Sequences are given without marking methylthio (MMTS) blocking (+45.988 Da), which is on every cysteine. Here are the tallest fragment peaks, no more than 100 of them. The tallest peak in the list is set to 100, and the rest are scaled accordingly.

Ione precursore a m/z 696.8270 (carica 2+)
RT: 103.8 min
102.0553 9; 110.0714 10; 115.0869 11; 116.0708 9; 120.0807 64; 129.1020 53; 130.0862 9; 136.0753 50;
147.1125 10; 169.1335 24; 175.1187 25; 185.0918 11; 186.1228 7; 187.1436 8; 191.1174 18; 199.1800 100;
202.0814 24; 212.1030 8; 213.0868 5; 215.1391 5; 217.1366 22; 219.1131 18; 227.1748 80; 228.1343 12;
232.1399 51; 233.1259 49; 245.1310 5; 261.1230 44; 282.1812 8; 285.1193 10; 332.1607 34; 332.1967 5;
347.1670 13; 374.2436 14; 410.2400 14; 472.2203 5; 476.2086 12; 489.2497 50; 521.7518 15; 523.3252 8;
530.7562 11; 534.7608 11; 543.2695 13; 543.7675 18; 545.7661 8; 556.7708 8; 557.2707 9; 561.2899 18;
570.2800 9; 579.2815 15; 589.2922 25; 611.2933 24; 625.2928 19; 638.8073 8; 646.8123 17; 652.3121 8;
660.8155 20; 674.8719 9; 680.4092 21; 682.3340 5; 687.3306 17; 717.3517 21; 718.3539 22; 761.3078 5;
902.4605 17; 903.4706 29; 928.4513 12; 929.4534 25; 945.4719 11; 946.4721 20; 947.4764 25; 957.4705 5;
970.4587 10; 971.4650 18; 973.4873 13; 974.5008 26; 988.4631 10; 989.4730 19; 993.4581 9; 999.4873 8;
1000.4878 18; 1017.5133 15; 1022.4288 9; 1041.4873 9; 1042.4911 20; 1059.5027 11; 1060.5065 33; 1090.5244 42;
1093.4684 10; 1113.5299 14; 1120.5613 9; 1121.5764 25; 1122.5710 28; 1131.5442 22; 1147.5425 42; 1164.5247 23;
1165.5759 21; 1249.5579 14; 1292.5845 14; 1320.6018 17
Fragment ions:
y1	147.1125
y4	489.2497
y8	993.4581
y9	1090.5244
y9^2	545.7661
b2	202.0814
y1-H2O	129.1020
y1-NH3	130.0862
y2-NH3	261.1230
y4-NH3	472.2203
b3-H2O	285.1193
imm E	102.0553
imm F	120.0807
Peptide: NSTPDEFLPNMK, 90%
Modified residues: none
Molecular formula: C60H93N15O21S
Intensity explained: 18%
Bonds covered: 5 of 11
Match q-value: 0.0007
Observed mass: 1391.639 Da
Order taken from the database: N1-S2, D5-L8, P9-M11

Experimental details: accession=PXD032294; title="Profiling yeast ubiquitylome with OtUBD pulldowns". Sample organism: Saccharomyces cerevisiae. Recorded for this sample: material: whole cell lysate, affinity pulldown eluate; medium: YPD; time: mid-exponential phase. The proteins were cleaved with trypsin. The spectra were recorded on Q Exactive.